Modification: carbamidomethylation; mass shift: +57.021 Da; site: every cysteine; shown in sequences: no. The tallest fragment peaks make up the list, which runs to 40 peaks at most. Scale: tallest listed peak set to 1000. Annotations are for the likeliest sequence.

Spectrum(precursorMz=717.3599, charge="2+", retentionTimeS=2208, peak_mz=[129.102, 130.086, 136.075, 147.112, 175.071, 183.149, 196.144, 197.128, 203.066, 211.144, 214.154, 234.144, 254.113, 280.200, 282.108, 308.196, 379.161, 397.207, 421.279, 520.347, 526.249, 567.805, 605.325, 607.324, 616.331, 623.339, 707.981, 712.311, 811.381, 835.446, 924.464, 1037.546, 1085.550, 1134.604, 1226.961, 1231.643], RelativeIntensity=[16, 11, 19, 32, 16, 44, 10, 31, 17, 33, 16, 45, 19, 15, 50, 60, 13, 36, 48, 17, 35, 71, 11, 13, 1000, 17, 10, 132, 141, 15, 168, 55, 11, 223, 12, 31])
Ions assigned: 129.102 is y1-H2O; 130.086 is y1-NH3; 136.075 is imm Y; 147.112 is y1; 175.071 is a2; 183.149 is internal-PI-CO; 203.066 is b2; 211.144 is internal-PI; 234.144 is y2; 282.108 is b3-H2O; 308.196 is internal-PPI; 379.161 is b4-H2O; 397.207 is y3; 421.279 is internal-PPII; 520.347 is internal-PPIIV; 526.249 is y4; 567.805 is y10++; 605.325 is b6-H2O; 607.324 is y11-H2O++; 616.331 is y11++; 623.339 is b6; 712.311 is y6; 811.381 is y7; 924.464 is y8; 1037.546 is y9; 1134.604 is y10; 1231.643 is y11
Peptide: DSPPIIVGEEYSK (prob. 99%)
Modified residues: none
Molecular formula: C64H100N14O23
Theoretical neutral mass: 1432.7086 Da
Precursor mass error: -2.3 ppm
Explained intensity: 94%
Precursor neutral mass: 1432.705 Da

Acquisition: Material from Homo sapiens was analysed. Precursor fragmentation: HCD.